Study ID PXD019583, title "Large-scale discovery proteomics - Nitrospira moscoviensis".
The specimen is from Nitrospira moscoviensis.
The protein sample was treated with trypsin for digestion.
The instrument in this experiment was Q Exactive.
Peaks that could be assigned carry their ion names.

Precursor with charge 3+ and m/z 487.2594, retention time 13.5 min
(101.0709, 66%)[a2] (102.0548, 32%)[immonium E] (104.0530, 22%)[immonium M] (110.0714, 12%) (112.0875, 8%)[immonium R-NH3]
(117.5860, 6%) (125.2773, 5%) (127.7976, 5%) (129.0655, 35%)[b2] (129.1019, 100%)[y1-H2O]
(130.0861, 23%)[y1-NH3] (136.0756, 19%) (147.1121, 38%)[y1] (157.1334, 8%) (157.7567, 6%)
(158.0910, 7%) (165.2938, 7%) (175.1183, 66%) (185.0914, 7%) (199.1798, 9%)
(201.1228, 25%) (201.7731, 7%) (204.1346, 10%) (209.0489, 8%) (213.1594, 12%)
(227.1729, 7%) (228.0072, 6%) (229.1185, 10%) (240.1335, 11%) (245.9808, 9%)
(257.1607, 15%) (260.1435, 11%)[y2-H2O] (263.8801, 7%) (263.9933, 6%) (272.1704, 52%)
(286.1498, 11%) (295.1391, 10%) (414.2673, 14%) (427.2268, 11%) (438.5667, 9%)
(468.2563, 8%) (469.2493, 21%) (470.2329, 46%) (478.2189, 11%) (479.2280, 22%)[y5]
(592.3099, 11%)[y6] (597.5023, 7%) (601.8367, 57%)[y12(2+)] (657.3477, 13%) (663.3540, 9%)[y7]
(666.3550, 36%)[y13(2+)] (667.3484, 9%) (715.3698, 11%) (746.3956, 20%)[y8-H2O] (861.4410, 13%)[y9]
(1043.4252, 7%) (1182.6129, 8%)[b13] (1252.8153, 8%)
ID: GAEGKRPTALSGGMK
Estimated probability: 0.99
Modifications: none; Elemental formula: C60H106N20O20S; Monoisotopic mass: 1458.7613 Da; Explained intensity: 49%; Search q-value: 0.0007; Protein match: ABC transporter, ATP-binding protein NrtD (NITMOv2_1273, A0A0K2G9Q5); Protein positions: 130-144; Observed mass: 1458.756 Da; Order not fixed by the main ion series: G1-A2, G4-R6, P7-T8, S11-G13